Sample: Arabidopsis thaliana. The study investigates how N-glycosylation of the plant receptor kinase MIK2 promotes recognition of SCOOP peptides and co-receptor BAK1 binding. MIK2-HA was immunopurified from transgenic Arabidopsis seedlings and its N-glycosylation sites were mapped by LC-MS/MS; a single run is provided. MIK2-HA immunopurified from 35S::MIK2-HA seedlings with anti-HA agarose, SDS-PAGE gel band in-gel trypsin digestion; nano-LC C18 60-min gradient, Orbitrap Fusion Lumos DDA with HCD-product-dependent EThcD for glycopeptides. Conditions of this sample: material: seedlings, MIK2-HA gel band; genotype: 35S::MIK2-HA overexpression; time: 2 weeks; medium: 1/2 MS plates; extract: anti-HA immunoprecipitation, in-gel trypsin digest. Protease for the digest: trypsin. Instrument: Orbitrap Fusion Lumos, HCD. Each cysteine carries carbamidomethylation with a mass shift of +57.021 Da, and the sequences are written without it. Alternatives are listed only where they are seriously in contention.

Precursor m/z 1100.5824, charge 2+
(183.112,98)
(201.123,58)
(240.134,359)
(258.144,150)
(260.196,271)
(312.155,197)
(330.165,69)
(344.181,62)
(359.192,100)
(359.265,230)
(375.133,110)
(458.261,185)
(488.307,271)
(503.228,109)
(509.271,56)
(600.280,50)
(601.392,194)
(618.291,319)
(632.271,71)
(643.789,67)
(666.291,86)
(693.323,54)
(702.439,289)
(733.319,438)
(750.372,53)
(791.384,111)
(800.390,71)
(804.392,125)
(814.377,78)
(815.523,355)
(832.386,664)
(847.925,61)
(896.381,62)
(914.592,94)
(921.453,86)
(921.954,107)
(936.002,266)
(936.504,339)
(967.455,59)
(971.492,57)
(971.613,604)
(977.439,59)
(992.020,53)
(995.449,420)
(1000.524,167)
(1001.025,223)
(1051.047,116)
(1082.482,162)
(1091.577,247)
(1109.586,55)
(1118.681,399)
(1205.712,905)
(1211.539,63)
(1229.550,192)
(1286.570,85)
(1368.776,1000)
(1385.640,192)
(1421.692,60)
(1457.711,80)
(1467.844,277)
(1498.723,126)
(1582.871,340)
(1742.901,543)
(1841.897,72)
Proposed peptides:
1. VTEKCDVYSFGVLTLEVIK [99%]
Modified residues: only the fixed ones | Elemental formula: C100H162N22O31S | Theoretical neutral mass: 2199.1497 Da | Precursor error: +0.2 ppm | Explained intensity: 95% | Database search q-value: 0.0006
Matched peaks: {"y12+": 1368.776, "y11+": 1205.712, "b7+": 832.386, "y9+": 971.613, "y15+": 1742.901, "b6+": 733.319, "b8+": 995.449, "y10+": 1118.681, "internal EK-H2O": 240.134, "y7+": 815.523, "y14+": 1582.871, "y16++ M+1": 936.504, "b5+": 618.291, "y6+": 702.439, "y13+": 1467.844, "y4+": 488.307, "y2+": 260.196, "y16++": 936.002, "parent-H2O++": 1091.577, "y3+": 359.265, "y17++ M+1": 1001.025, "b3-H2O+": 312.155, "y5+": 601.392, "b10+": 1229.550, "b12+": 1385.640, "b4+": 458.261, "y17++": 1000.524, "b9+": 1082.482, "internal EK": 258.144, "b13+": 1498.723, "a7+": 804.392, "y18++": 1051.047, "b14-H2O++": 791.384, "internal CDV": 375.133, "internal KCDV": 503.228, "b16++ M+1": 921.954, "internal TEK": 359.192, "b2-H2O+": 183.112, "y8+": 914.592, "b16++": 921.453, "b11+": 1286.570, "b7-H2O+": 814.377, "b16+": 1841.897, "b14++": 800.390, "b3+": 330.165, "b11++": 643.789, "b10-H2O+": 1211.539, "internal TLE": 344.181, "b15-H2O++": 847.925, "a8+": 967.455, "b8-H2O+": 977.439, "b2+": 201.123, "b12++": 693.323, "b5-H2O+": 600.280}